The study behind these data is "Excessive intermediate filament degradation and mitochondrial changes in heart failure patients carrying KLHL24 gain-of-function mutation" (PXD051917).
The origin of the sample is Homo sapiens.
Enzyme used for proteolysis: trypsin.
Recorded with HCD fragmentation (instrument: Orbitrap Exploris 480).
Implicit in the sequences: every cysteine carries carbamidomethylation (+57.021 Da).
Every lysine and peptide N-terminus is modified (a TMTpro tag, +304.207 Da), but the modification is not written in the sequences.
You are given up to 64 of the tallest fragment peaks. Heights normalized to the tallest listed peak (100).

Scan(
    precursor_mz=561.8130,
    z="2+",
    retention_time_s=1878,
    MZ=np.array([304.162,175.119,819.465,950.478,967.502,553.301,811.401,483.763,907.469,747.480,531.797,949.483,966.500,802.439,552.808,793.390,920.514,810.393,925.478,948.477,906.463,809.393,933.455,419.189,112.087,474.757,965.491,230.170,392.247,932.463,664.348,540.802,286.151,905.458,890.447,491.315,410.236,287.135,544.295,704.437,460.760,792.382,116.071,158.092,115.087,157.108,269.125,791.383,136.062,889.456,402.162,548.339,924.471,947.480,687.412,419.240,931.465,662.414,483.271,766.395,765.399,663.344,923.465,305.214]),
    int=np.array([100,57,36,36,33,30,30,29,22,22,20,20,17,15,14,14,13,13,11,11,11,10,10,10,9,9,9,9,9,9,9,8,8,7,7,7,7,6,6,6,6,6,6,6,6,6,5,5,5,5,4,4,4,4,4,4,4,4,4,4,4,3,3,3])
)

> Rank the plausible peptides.
SVGRDER
Assignment confidence: secure

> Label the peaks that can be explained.
175.12 → y_1
304.16 → y_2
419.19 → y_3
392.25 → b_1
491.32 → b_2
548.34 → b_3
704.44 → b_4
819.47 → b_5
410.24 → b_5^2
474.76 → b_6^2
157.11 → y_1-H2O
158.09 → y_1-NH3
286.15 → y_2-H2O
287.14 → y_2-NH3
402.16 → y_3-NH3
687.41 → b_4-NH3
802.44 → b_5-NH3
552.81 → prec-H2O^2
553.30 → prec-NH3^2
112.09 → imm(R-NH3)
305.21 → tag ion

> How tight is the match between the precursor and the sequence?
With a calculated m/z of 561.8130, the error comes to +0.1 ppm.

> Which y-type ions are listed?
y1, y2 and y3.

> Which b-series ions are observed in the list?
b1, b2, b3, b4, b5 and b6.